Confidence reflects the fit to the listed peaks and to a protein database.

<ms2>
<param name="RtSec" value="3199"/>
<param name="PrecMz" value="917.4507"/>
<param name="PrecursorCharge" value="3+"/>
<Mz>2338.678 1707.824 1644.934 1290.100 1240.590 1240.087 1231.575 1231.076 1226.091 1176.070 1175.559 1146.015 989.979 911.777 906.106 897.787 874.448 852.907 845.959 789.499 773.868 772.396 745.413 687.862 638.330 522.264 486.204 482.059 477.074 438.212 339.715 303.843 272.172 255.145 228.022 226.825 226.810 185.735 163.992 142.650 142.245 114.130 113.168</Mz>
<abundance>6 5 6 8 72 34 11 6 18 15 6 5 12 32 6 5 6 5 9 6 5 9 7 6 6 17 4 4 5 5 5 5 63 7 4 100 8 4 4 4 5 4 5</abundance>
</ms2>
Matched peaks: y2-NH3 = 255.145, y2 = 272.172, y10²⁺ = 522.264, b8²⁺ = 638.330, b9²⁺ = 687.862, y8 = 772.396, y15²⁺ = 773.868, precursor-NH3³⁺ = 911.777, b14²⁺ = 989.979, b19²⁺ = 1175.559, b19²⁺ 13C = 1176.070, b20-H2O²⁺ = 1231.076, b20-NH3²⁺ = 1231.575, b20²⁺ = 1240.087, b20²⁺ 13C = 1240.590, b12 = 1707.824
Candidates, best first:
* [+304.2071]-RENELEEAVMSDRDTGAAAEPR	probable
PTMs: a TMTpro tag on the N-terminus | Formula: C105[13C]7H185N33[15N]2O43S | Precursor error: +1.5 ppm | Bond coverage: 7 of 21 | Residues the ladder does not order: R1-E7, M10-D12, R13-D14, T15-A19, P21-R22

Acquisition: Proteolysis: trypsin. Data were collected on Orbitrap Fusion Lumos.